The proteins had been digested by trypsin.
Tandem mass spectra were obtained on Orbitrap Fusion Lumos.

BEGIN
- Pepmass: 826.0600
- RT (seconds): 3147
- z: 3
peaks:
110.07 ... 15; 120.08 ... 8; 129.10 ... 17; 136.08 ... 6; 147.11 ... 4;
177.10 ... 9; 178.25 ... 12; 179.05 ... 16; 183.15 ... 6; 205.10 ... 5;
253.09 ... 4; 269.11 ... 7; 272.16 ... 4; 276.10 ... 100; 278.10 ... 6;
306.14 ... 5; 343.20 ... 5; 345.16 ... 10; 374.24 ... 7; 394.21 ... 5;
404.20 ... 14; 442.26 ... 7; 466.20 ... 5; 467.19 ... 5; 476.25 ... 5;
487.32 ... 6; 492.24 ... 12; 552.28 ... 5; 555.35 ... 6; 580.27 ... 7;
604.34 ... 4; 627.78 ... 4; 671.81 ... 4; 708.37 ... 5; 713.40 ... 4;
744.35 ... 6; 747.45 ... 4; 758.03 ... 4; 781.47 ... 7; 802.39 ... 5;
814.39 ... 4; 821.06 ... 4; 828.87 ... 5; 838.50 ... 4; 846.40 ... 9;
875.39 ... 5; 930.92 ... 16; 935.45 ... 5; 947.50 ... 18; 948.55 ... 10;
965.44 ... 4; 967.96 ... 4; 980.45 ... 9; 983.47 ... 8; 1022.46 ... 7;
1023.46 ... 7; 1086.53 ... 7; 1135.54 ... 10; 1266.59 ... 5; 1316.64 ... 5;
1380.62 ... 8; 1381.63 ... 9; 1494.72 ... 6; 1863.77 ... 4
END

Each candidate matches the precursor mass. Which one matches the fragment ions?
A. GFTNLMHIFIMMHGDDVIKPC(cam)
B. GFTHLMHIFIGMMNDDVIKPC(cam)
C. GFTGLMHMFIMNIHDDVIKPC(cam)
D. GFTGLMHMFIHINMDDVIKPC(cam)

C, namely GFTGLMHMFIMNIHDDVIKPC(cam). Tally of matched b and y ions: 8 for A, 8 for B, 18 for C and 14 for D.

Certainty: very strong
What each peak is:
- y1, 179.05
- y2, 276.10
- y3, 404.20
- y7, 846.40
- y8, 983.47
- y8++, 492.24
- y15++, 935.45
- y19+++, 758.03
- b2, 205.10
- b3, 306.14
- b5, 476.25
- b7, 744.35
- b8, 875.39
- b9, 1022.46
- b10, 1135.54
- b11, 1266.59
- b12, 1380.62
- b16++, 930.92
- b17++, 980.45
- b4-H2O, 345.16
- a2, 177.10
- int. HD, 253.09
- int. MH, 269.11
- int. HDDV, 467.19
- immonium H, 110.07
- immonium F, 120.08
- b9 M+1, 1023.46
- b12 M+1, 1381.63